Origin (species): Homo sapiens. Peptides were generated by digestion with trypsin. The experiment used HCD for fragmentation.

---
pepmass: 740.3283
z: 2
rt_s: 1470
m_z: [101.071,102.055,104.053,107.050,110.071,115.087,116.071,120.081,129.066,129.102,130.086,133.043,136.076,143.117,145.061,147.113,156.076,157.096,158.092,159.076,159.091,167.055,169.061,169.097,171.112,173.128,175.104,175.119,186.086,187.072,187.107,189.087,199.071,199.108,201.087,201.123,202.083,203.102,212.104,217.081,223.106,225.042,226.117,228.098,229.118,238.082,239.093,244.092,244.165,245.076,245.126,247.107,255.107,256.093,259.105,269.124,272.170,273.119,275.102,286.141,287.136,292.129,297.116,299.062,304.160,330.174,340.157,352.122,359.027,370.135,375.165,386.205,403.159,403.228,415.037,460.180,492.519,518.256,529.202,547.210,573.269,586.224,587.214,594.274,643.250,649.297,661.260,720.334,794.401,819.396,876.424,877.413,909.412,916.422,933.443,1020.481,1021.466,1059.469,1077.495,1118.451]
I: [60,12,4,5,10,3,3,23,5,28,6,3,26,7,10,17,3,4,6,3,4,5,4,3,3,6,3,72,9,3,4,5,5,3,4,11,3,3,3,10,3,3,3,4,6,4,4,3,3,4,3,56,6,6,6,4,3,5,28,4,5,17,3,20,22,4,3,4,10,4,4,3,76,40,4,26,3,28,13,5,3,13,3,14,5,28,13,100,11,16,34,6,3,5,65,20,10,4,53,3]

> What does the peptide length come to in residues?
It has 14 residues.

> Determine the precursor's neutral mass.
Multiplying (m/z − 1.00728) by 2 gives a neutral mass of 1478.642 Da.

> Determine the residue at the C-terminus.
Arginine (R)

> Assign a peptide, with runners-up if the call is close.
[-17.0265]-QYQGSGGVAMDVER, probability 0.99

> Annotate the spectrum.
720.334 y6, 403.159 b3, 175.119 y1, 933.443 y9, 101.071 Imm-Q, 247.107 a2, 1077.495 y11, 403.228 y3, 876.424 y8, 518.256 y4, 275.102 b2, 649.297 y5, 129.102 int. GV-CO, 136.076 Imm-Y, 460.180 b4, 304.160 y2, 1020.481 y10, 292.129 int. YQ, 819.396 y7, 594.274 y12-H2O²⁺, 529.202 b5-H2O, 661.260 b7, 586.224 b6-H2O, 102.055 Imm-E, 201.123 int. VE-CO, 145.061 int. GS, 186.086 int. QG, 143.117 int. VA-CO, 259.105 int. GSGG, 158.092 y1-NH3, 229.118 int. VE, 255.107 int. QGS-H2O, 287.136 y2-NH3, 273.119 int. QGS, 916.422 y9-NH3, 547.210 b5, 643.250 b7-H2O, 375.165 a3, 104.053 Imm-M, 157.096 int. GV, 171.112 int. VA, 386.205 y3-NH3, 202.083 int. GSG, 587.214 b6-NH3